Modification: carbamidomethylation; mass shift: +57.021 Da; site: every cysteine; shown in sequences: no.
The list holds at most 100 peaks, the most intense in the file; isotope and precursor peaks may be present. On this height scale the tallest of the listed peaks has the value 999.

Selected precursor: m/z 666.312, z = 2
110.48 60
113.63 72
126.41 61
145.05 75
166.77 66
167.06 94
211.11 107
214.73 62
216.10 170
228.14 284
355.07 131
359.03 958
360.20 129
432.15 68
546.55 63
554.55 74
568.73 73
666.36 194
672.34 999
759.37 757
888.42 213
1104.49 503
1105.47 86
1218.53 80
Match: INTDESPNTANR
Estimated probability: 0.99
Calculated mass: 1330.6113 Da; Bonds covered: 6 of 11; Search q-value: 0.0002; Observed mass: 1330.609 Da
Peak labels: b2-17 (211.11), internal NT (216.10), b2 (228.14), y3 (360.20), y6 (672.34), y7 (759.37), y8 (888.42), y10 (1104.49), y11 (1218.53)

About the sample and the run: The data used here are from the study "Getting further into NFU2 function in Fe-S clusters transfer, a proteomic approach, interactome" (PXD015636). The sample originates from Arabidopsis thaliana. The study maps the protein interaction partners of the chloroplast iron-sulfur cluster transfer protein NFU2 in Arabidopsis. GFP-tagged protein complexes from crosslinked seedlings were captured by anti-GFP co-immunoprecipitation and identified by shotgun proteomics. Sample details: material: aerial tissues of seedlings; time: 2 weeks old; extract: anti-GFP co-immunoprecipitation after formaldehyde crosslinking. For digestion, trypsin was used. The data come from Q Exactive. Charge deconvolution was applied to those fragments whose charge was readable.